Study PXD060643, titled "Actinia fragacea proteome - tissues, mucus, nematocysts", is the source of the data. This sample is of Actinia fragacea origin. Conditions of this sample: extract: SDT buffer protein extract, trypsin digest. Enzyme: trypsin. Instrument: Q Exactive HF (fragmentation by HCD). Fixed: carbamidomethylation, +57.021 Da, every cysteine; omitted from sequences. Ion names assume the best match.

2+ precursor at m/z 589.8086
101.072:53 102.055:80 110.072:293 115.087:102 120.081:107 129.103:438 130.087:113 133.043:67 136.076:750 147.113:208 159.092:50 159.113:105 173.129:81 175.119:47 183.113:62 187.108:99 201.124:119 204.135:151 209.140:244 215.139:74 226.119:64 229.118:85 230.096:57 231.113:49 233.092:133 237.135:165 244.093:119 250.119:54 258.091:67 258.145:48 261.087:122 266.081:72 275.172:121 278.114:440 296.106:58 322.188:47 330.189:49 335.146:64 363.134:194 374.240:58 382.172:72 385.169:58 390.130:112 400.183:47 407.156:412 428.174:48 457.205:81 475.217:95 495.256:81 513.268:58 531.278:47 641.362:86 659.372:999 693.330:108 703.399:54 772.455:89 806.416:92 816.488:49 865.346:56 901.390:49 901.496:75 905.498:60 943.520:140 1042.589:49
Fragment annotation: 147.113 y1, 659.372 y7, 330.189 y7++, 772.455 y8, 901.496 y9, 278.114 b2, 407.156 b3, 129.103 y1-H2O, 130.087 y1-NH3, 641.362 y7-H2O, 261.087 b2-NH3, 390.130 b3-NH3, 250.119 a2, 215.139 internal TL, 244.093 internal NE, 400.183 internal PGSGT, 513.268 internal PGSGTL, 102.055 Imm-E, 136.076 Imm-Y
Proposed sequence: YNEIPGSGTLK
Match confidence: favoured
Precursor neutral mass: 1177.603 Da